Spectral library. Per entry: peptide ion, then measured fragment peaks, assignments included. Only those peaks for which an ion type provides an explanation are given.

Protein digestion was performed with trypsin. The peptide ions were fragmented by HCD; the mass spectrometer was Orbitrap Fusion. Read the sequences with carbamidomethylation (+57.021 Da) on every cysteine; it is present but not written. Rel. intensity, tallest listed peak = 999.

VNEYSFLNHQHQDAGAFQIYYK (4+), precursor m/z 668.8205
120.080 70 imm(F)
136.076 34 imm(Y)
186.123 37 a(2)
197.092 62 b(2)-17
214.118 211 b(2)
244.092 37 internal DAG
310.176 35 y(2)
343.161 73 b(3)
431.228 55 y(6)^2
473.238 78 y(3)
586.323 124 y(4)
664.315 46 p-18^4
664.563 240 p-17^4
664.813 271 p-17^4 isotope
696.315 34 b(18)^3
714.380 96 y(5)
723.017 124 y(18)^3
723.350 201 y(18)^3 isotope
777.370 172 y(19)^3
777.705 331 y(19)^3 isotope
820.384 522 y(20)^3
820.718 916 y(20)^3 isotope
858.397 571 y(21)^3
858.732 999 y(21)^3 isotope
861.449 56 y(6)
870.888 47 b(15)^2
897.894 85 b(16)-17^2
906.406 142 b(16)^2
971.428 32 b(17)-17^2
979.939 35 b(17)^2
980.441 64 b(17)^2 isotope
989.508 61 y(8)
1043.970 34 b(18)^2
Match probability: 99%

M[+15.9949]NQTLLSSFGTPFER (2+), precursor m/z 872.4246
175.119 79 y(1)
262.085 122 b(2)
288.153 122 internal LSS
390.145 241 b(3)
491.192 245 b(4)
548.282 921 y(4)
586.264 152 b(5)-18
604.277 301 b(5)
649.329 153 y(5)
700.333 124 b(6)-17
706.351 529 y(6)
717.359 529 b(6)
804.391 209 b(7)
853.416 237 y(7)
854.416 252 y(7) isotope
863.414 481 p-18^2
863.915 999 p-17^2
940.450 349 y(8)
1027.481 696 y(9)
1038.489 112 b(9)
1095.508 93 b(10)
1140.566 665 y(10)
1178.551 92 b(11)-18
1196.561 230 b(11)
1253.649 118 y(11)
1254.658 136 y(11) isotope
1354.697 254 y(12)
Match probability: 99%

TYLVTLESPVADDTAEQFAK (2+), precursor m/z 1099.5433
129.102 83 y(1)-18
136.075 199 imm(Y)
187.144 96 internal TL-28
189.086 56 internal ES-28
197.128 62 internal PV
201.123 113 y(2)-17
213.160 66 internal LV
215.139 76 internal TL
217.081 62 internal ES
218.150 107 y(2)
237.123 612 a(2)
243.134 90 internal LE
247.106 72 b(2)-18
249.158 80 internal YL-28
265.118 999 b(2)
277.154 172 internal YL
296.196 185 internal LVT-18
314.207 133 internal LVT
344.181 83 internal TLE
360.192 109 b(3)-18
365.218 92 y(3)
378.202 543 b(3)
383.192 146 internal PVAD
459.260 81 b(4)-18
476.252 92 y(4)-17
493.274 120 y(4)
498.219 101 internal PVADD
560.308 74 b(5)-18
622.319 192 y(5)
693.359 61 y(6)
794.401 163 y(7)
909.427 159 y(8)
1024.457 151 y(9)
1095.493 169 y(10)
1274.587 65 y(12)-17
1291.613 434 y(12)
1378.640 308 y(13)
1620.761 91 y(15)
1721.805 74 y(16)
Match probability: 90%